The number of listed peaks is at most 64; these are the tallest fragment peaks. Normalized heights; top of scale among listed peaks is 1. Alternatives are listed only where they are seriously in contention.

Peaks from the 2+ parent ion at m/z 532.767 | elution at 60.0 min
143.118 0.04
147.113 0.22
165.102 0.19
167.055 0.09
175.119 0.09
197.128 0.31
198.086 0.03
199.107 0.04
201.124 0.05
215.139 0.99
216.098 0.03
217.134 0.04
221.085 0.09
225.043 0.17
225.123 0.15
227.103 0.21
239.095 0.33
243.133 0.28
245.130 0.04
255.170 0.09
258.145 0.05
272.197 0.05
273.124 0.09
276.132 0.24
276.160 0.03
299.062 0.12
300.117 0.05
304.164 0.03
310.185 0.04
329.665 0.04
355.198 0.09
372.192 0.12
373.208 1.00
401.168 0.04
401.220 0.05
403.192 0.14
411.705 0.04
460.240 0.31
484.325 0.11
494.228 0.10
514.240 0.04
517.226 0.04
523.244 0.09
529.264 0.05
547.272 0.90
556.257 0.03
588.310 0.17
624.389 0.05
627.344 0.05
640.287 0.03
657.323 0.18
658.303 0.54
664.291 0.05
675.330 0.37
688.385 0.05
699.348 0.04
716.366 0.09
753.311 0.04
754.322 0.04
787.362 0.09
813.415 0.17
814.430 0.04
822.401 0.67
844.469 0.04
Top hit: ELFQSSPEK (very strong)
PTMs: none | Molecular formula: C47H73N11O17 | Explained intensity: 66% | Bond coverage: 6 of 8 | Taxon: Bdellovibrio bacteriovorus | Order not shown by the fragments: E1-L2, P7-E8
Matched peaks: 147.11 (y1); 373.21 (y3); 460.24 (y4); 547.27 (y5); 675.33 (y6); 822.40 (y7); 411.71 (y7++); 243.13 (b2); 258.15 (y2-H2O); 355.20 (y3-H2O); 529.26 (y5-H2O); 657.32 (y6-H2O); 658.30 (y6-NH3); 403.19 (y7-NH3++); 225.12 (b2-H2O); 372.19 (b3-H2O); 215.14 (a2); 198.09 (int(QS-H2O)); 199.11 (int(PE-CO)); 216.10 (int(QS)); 227.10 (int(PE)); 276.13 (int(FQ)); 401.17 (int(SSPE))

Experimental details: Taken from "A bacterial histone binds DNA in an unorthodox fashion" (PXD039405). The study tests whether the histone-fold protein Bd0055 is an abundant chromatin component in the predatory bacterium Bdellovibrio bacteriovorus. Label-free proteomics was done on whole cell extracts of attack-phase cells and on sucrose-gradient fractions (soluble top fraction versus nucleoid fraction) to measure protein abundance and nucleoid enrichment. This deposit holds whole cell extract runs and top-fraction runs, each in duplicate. The sample: organism: Bdellovibrio bacteriovorus; material: cells; extract: whole cell extract; method: Q Exactive, HCD, 120 min gradient. Digestion enzyme: trypsin. Peptides were fragmented with HCD.